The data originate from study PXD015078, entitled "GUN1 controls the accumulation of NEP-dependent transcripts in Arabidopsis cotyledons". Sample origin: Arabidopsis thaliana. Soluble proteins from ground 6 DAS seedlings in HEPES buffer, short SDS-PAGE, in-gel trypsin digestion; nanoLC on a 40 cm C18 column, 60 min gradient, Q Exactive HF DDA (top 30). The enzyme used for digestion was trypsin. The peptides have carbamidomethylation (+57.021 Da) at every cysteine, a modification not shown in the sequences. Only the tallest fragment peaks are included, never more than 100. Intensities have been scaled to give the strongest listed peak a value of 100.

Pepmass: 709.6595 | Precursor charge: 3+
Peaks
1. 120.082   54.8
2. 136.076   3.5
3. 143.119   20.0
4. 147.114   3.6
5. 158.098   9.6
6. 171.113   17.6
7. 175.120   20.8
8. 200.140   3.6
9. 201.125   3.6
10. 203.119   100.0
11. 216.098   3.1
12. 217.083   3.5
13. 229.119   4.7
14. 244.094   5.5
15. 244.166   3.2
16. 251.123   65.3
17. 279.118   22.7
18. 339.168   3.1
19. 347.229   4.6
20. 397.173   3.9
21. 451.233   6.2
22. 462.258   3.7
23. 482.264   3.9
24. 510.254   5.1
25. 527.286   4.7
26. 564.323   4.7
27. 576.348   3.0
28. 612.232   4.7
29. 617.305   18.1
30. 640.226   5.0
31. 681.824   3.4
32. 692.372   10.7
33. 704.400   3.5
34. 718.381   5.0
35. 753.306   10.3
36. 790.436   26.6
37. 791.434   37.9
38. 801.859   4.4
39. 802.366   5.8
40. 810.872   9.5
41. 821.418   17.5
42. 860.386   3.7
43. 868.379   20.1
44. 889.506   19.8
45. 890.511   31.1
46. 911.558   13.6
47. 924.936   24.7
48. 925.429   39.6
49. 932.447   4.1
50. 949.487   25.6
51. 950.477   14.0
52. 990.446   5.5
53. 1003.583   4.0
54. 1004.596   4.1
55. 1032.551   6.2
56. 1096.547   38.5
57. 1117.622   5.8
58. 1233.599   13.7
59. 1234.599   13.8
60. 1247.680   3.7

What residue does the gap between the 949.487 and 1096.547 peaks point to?
The distance between the peaks is 147.060, which fits the residue mass of phenylalanine (F), 147.068.

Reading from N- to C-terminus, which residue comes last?
Arginine, R.

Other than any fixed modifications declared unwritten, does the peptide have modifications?
No reportable modification.

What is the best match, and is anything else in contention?
FMLDEEEHFQEQLFER
ID confidence: 99%

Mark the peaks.
175.120 y1 | 451.233 y3 | 564.323 y4 | 692.372 y5 | 821.418 y6 | 949.487 y7 | 1096.547 y8 | 1233.599 y9 | 617.305 y9(2+) | 681.824 y10(2+) | 810.872 y12(2+) | 868.379 y13(2+) | 924.936 y14(2+) | 990.446 y15(2+) | 279.118 b2 | 932.447 y7-NH3 | 801.859 y12-H2O(2+) | 802.366 y12-NH3(2+) | 251.123 a2 | 201.125 int(LD-CO) | 229.119 int(LD) | 120.082 imm F | 1234.599 y9 isotope